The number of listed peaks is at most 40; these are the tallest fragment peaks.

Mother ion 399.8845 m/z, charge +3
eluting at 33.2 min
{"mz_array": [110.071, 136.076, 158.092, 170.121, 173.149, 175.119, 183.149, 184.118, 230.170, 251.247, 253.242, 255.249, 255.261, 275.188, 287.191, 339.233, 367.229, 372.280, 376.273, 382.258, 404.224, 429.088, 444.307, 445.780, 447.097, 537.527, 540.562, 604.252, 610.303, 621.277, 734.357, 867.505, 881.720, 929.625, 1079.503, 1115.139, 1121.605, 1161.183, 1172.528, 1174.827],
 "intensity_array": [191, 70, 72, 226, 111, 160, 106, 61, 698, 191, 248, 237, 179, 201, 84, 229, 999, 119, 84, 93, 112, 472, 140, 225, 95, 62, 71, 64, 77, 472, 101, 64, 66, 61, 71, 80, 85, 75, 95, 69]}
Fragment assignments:
m/z 367.229: b1
m/z 230.170: cleaved tag
m/z 621.277: y6
m/z 339.233: a1
m/z 110.071: H immonium
m/z 175.119: y1
m/z 404.224: y4
m/z 734.357: y7
m/z 158.092: y1-NH3
m/z 604.252: y6-NH3
m/z 184.118: b1(2+)
ID: (tmt)-HPLGC(cam)TGAR [very strong]
Molecular formula: C47[13C]4H85N16[15N]O14S | Monoisotopic mass: 1196.6287 Da | Mass error: +2.5 ppm | Explained intensity: 46% | Cleavages seen: 5 of 8 | Neutral mass: 1196.632 Da | Termini: one end was not made by the enzyme

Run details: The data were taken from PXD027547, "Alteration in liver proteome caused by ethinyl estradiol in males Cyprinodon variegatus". Source species: Cyprinodon variegatus. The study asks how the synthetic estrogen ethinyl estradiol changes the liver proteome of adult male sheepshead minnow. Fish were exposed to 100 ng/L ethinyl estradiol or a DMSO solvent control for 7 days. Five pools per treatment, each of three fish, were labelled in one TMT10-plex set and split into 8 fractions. Sample details: run type: fraction series; material: liver; sex: male; TMT mix: 5 ethinyl estradiol 100 ng/L pools and 5 solvent control (DMSO) pools; time: 7 days exposure. Digest: trypsin. Measurements were performed with LTQ Orbitrap Elite as the instrument.